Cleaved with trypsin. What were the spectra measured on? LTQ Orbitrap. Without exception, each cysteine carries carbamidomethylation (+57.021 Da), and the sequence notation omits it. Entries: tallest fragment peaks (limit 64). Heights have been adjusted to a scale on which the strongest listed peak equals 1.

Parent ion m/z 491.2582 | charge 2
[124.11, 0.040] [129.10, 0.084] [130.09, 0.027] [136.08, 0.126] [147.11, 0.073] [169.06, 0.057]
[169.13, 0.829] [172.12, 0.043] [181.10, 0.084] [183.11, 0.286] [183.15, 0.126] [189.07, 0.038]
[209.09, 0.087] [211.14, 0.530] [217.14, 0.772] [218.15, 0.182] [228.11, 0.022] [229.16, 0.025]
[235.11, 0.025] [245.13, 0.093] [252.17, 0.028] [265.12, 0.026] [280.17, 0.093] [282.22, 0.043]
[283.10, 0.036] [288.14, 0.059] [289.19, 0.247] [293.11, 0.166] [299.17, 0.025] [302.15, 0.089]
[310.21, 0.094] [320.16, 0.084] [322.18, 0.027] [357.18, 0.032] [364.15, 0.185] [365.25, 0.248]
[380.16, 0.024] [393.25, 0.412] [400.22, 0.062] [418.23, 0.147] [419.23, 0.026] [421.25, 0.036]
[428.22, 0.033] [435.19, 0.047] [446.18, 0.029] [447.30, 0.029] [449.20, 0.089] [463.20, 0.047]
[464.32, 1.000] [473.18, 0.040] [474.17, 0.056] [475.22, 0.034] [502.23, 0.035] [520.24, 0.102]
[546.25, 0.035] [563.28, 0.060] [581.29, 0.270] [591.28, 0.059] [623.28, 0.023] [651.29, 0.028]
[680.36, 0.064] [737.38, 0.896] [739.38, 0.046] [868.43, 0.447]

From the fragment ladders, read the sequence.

The neutral mass is 980.502 Da for the 2+ precursor at m/z 491.2582.

The y series is read from the C-terminus and starts from water plus a proton (19.018):
y1 147.11: +128.09 = K
y2 218.15: +71.04 = A
y3 289.19: +71.04 = A
y4 418.23: +129.04 = E
y5 581.29: +163.06 = Y
y6 680.36: +99.07 = V
y7 737.38: +57.02 = G
y8 868.43: +131.05 = M
Remaining mass between the last y ion and MH+: 113.08 = L/I

b ladder as read from the N-terminus, with a proton (1.007) as the base:
b2 245.13: +244.12 = possibly F + P, or L/I + M
b3 302.15: +57.02 = G

Peptide: IMGVYEAAK | calculated mass: 980.500 Da. The mass differences alone cannot distinguish L from I.

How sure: 0.99
Assigned peaks:
| m/z | ion |
|---|---|
| 129.10 | y1-18 |
| 130.09 | y1-17 |
| 136.08 | imm Y |
| 147.11 | y1 |
| 217.14 | a2 |
| 218.15 | y2 |
| 245.13 | b2 |
| 288.14 | MGV internal |
| 289.19 | y3 |
| 302.15 | b3 |
| 320.16 | GVY internal |
| 364.15 | YEA internal |
| 400.22 | y4-18 |
| 418.23 | y4 |
| 435.19 | YEAA internal |
| 449.20 | GVYE internal |
| 563.28 | y5-18 |
| 581.29 | y5 |
| 680.36 | y6 |
| 737.38 | y7 |
| 868.43 | y8 |